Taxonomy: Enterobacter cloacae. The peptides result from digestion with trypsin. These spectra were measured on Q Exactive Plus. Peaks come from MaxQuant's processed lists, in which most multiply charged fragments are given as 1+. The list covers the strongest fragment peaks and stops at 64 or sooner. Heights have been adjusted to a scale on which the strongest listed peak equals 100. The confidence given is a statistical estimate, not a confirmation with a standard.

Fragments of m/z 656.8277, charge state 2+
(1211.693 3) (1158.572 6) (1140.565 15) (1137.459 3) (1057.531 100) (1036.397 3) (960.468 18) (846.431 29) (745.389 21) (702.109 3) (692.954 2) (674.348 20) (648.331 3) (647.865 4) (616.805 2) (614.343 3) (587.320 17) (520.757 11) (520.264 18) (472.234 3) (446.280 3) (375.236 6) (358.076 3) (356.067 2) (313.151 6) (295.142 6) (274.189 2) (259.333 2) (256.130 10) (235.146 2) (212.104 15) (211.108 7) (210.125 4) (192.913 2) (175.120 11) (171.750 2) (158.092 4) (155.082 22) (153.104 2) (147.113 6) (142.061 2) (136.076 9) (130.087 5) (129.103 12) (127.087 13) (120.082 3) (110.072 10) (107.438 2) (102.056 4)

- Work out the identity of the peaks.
  127.087  a2
155.082  b2
158.092  y1-NH3
175.120  y1
212.104  PN internal
256.130  b3
274.189  y2
295.142  TPN-H2O internal
313.151  TPN internal
375.236  y3
472.234  y9-NH3++
520.264  y10-H2O++
520.757  y10-NH3++
587.320  y5
674.348  y6
745.389  y7
846.431  y8
960.468  y9
1057.531  y10
1140.565  y11-H2O
1158.572  y11

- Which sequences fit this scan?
  1) GPTPNTASPDTVR - 99%

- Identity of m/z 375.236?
  For m/z 375.236, the assignment is y3: the last 3 residues (TVR), charge 1+.

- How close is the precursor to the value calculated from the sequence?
  Calculated m/z 656.8282 implies an error of -0.8 ppm.

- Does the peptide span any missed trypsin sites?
  Missed cleavages: none.

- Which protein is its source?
  Linear primary-alkylsulfatase (HWQ14_15510, A0A7H8UHF5), residues 530 to 542; the same sequence is also encoded elsewhere (other genes: 7).